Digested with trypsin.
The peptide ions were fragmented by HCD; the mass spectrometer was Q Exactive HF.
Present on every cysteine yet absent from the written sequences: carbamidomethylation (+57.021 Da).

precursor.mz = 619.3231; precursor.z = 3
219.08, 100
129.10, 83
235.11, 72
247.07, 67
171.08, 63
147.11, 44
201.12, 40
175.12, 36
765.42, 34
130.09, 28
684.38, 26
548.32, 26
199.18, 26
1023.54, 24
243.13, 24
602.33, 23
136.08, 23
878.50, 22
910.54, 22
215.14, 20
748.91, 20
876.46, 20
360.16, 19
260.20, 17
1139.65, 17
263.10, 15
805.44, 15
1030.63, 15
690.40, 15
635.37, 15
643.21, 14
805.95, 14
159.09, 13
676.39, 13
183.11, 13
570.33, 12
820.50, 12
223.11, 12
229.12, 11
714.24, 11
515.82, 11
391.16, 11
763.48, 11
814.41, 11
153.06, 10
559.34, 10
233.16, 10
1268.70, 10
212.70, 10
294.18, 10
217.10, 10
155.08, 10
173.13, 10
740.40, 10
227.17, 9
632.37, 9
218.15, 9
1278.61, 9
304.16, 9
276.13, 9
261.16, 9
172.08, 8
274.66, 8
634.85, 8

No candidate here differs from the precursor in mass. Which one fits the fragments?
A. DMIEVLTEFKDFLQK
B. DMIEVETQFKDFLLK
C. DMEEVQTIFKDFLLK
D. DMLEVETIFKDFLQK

Choice B (DMIEVETQFKDFLLK). Matched b and y ions stand at 8 for A, 14 for B, 7 for C and 10 for D.

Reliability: 99%
Marked peaks: 129.10 y1-H2O, 130.09 y1-NH3, 147.11 y1, 219.08 a2, 247.07 b2, 260.20 y2, 360.16 b3, 570.33 y9 2+, 634.85 y10 2+, 635.37 y5, 684.38 y11 2+, 740.40 y12-NH3 2+, 748.91 y12 2+, 763.48 y6, 805.44 y13 2+, 910.54 y7, 1139.65 y9, 1268.70 y10